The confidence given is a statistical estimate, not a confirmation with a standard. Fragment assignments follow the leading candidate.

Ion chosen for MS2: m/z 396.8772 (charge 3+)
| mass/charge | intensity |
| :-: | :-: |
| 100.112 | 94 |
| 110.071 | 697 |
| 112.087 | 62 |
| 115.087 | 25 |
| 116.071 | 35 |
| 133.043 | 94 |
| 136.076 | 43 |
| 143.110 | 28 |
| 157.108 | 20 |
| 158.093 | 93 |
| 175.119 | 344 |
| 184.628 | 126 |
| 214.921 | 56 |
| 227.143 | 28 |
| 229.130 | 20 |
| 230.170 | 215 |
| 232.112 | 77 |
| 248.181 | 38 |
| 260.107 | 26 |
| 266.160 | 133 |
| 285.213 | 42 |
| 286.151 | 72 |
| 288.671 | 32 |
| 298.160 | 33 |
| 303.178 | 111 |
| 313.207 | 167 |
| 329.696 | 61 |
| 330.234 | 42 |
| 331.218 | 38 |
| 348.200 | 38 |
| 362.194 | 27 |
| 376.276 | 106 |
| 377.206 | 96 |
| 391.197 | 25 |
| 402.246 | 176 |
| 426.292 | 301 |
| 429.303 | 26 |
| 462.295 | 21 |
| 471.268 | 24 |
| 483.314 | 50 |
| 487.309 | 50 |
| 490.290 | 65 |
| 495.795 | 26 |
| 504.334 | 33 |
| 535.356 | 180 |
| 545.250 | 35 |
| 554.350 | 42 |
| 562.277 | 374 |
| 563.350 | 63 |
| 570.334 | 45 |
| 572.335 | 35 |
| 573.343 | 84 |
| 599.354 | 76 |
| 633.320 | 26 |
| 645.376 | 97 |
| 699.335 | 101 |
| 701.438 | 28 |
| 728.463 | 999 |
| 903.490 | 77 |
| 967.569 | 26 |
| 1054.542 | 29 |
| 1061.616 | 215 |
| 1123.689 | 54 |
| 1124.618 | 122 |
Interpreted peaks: 110.071 is imm H; 562.277 is y4; 175.119 is y1; 426.292 is b2-64; 230.170 is whole tag; 402.246 is y3; 303.178 is y2; 699.335 is y5; 377.206 is b1; 133.043 is imm C(cam); 158.093 is y1-17; 599.354 is a3; 286.151 is y2-17; 490.290 is b2; 563.350 is b3-64; 112.087 is imm R-17; 545.250 is y4-17; 462.295 is a2; 157.108 is y1-18
Likeliest peptide: [TMT6plex]-M[Oxidation]LHC[Carbamidomethyl]VQR (almost certain, 99%)
Modifications: a TMT 6/10/11-plex tag on the N-terminus, oxidation on M1 and carbamidomethylation on C4; Calculated mass: 1187.6106 Da; Precursor error: -0.7 ppm; Protein match: Inhibitor of growth protein 1 (ING1, Q9UK53); Protein positions: 213-219; Taxon: Homo sapiens; Order not shown by the fragments: none

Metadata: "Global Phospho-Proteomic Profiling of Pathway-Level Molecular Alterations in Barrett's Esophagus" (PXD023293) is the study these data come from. The sample comes from Homo sapiens. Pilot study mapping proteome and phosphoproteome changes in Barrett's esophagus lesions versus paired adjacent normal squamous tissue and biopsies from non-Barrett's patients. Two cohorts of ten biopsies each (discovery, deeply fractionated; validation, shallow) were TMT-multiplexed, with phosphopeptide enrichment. Sample details: material: esophageal biopsy; multiplexed: Barrett's esophagus, paired adjacent normal and non-Barrett's control biopsies. Protease: trypsin. Instrument of acquisition: Q Exactive HF-X. Fragment peaks have been charge-reduced to 1+ wherever their charge could be determined.